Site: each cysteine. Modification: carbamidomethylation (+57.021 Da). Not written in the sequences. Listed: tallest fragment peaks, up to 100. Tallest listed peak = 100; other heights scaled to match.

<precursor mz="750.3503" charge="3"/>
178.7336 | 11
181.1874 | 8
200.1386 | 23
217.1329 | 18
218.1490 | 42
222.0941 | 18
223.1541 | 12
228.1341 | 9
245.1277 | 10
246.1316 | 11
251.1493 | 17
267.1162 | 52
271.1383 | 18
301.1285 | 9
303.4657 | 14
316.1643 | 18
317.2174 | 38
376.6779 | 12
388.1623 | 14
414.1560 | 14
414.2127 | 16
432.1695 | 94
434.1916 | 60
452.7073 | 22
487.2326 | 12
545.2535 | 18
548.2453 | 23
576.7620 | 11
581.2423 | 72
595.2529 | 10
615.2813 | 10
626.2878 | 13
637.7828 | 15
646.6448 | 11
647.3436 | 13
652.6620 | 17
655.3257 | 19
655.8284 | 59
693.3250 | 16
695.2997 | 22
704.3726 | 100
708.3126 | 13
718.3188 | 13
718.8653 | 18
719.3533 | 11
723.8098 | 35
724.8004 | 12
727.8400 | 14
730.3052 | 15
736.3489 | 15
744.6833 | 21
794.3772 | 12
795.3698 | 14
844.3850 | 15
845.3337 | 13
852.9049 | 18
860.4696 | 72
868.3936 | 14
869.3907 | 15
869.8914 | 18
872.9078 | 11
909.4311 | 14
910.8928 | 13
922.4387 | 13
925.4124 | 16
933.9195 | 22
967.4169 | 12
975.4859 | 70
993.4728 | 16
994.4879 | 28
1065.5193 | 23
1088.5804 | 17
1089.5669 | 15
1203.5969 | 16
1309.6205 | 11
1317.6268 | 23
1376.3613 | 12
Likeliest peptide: MYHLYSHNDLDGVGCGIVAK, 90%
Modified residues: only the fixed ones
Molecular formula: C98H149N27O30S2
Monoisotopic mass: 2248.0405 Da
Error: -5.1 ppm
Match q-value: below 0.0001
Source protein: Ribonuclease (BATR1942_07150, A0ABM5LWV3)
Location: 1-20
Organism: Bacillus atrophaeus
Assignments: y2-H2O at 200.1386, y2 at 218.1490, internal HL-CO at 223.1541, internal HL at 251.1493, a2 at 267.1162, internal YH at 301.1285, y3 at 317.2174, internal YSH at 388.1623, b3-H2O at 414.1560, internal YHL at 414.2127, b3 at 432.1695, b4 at 545.2535, b9 2+ at 581.2423, b10 2+ at 637.7828, y6 at 647.3436, b11 2+ at 695.2997, y7 at 704.3726, b5 at 708.3126, y14-H2O 2+ at 718.8653, y14-NH3 2+ at 719.3533, b12 2+ at 723.8098, parent-NH3 3+ at 744.6833, y16-NH3 2+ at 844.3850, y16 2+ at 852.9049, y9 at 860.4696, y17 2+ at 909.4311, y10 at 975.4859, y11 at 1088.5804, y12 at 1203.5969, y13 at 1317.6268

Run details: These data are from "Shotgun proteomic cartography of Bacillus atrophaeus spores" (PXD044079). Species sampled: Bacillus atrophaeus ATCC 9372. The sample: strain: ATCC 9372; material: spores; extract: SDS-PAGE single band, trypsin digest. The proteins had been digested by trypsin. Acquired on Q Exactive HF.